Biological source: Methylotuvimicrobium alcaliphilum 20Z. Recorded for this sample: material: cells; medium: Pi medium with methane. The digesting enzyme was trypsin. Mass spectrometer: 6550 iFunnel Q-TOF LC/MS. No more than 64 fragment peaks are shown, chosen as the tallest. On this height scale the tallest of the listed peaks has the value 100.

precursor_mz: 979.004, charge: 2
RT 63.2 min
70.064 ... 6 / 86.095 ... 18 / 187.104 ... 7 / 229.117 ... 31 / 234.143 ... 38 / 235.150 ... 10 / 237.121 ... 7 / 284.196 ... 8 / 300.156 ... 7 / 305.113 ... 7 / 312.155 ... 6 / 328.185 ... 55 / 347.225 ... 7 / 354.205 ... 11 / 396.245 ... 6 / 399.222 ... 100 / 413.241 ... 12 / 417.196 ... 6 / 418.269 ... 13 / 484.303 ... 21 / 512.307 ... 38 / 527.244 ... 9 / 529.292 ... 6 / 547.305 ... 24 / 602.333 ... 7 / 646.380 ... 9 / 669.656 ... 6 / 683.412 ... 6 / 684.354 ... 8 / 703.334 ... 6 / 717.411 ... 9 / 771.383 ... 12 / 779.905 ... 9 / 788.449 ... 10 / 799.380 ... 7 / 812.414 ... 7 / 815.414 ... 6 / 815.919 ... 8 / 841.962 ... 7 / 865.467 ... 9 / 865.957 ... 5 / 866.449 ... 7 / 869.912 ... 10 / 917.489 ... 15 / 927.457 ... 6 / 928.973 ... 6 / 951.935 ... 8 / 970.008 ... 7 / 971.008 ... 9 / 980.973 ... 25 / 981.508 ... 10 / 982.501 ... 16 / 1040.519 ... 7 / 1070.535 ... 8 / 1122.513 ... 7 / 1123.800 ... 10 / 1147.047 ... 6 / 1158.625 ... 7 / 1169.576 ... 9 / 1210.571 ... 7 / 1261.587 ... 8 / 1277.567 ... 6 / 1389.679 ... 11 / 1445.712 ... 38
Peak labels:
234.143 → y2 +SK
347.225 → y3 +I
418.269 → y4 +A
547.305 → y5 +E
646.380 → y6 +V
717.411 → y7 +A
788.449 → y8 +A
917.489 → y9 +E
1158.625 → y11 +QL
1445.712 → y14 +GDD
779.905 → y15(2+) +I
815.414 → y16(2+) +A
229.117 → b2 +VE
328.185 → b3 +V
399.222 → b4 +A
512.307 → b5 +I
684.354 → b7 +GD
799.380 → b8 +D
1040.519 → b10 +QL
1169.576 → b11 +E
529.292 → y5-18
771.383 → y15-17(2+)
970.008 → precursor-18(2+)
284.196 → int(VAI)
300.156 → int(EVA)
413.241 → int(EVAI)
86.095 → immonium L/I
815.919 → y16(2+) 13C
Putative peptide: VEVAIGDDQLEAAVEAISK
Chance of being right: 99%
Backbone bonds with an ion: 14 of 18; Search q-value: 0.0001; From protein: Nitrogen regulatory protein P-II 2 (glnK, G4T2R9); Protein positions: 61-79